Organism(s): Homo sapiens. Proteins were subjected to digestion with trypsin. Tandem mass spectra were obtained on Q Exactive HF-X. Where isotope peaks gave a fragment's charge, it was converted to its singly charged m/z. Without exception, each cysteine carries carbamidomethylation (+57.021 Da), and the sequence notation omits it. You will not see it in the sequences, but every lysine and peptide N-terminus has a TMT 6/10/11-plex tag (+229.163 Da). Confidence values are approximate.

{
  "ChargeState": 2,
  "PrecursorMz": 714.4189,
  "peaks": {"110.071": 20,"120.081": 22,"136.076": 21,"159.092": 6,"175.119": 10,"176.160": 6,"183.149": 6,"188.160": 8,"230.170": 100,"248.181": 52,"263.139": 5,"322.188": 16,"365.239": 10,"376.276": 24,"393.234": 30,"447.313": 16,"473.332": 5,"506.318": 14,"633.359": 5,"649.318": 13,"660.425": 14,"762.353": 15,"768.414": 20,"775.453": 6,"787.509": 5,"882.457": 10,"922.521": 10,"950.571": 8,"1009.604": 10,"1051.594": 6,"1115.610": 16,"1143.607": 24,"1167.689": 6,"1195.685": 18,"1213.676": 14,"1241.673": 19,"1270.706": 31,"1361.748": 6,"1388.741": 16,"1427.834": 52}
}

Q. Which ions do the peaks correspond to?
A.
  120.081 immonium F
  136.076 immonium Y
  230.170 tag ion
  365.239 a_1
  376.276 y_1
  393.234 b_1
  447.313 y_2
  506.318 b_2
  660.425 y_4
  768.414 b_4
  775.453 y_5
  882.457 b_5
  922.521 y_6
  1427.834 precursor

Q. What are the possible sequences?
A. YIFDNVAK
ID confidence: 0.99
Next best: nothing close